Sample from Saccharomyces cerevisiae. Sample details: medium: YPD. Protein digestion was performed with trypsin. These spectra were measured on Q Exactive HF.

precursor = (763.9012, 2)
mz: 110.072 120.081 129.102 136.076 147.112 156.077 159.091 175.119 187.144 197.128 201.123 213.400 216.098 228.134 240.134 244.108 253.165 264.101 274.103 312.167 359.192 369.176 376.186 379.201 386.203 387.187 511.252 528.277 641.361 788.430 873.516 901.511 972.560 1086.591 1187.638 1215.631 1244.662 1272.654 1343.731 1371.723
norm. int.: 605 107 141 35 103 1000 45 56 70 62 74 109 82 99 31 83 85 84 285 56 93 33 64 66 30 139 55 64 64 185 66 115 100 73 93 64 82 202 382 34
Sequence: LREEIFIANEGVH (0.99)
PTMs: none; Molecular formula: C68H107N19O21; Intensity explained: 66%; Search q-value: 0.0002; Measured neutral mass: 1525.788 Da; Cleavage: one end was not made by the enzyme
Peak annotations:
156.08 y1
110.07 immonium H
1343.73 a12
1272.65 b11
788.43 b6
901.51 b7
120.08 immonium F
972.56 b8
1187.64 a10
253.17 b2-NH3
1244.66 a11
1086.59 b9
873.52 a7
1215.63 b10
528.28 b4
641.36 b5
312.17 y3
511.25 b4-NH3
1371.72 b12
386.20 b6-NH3 2+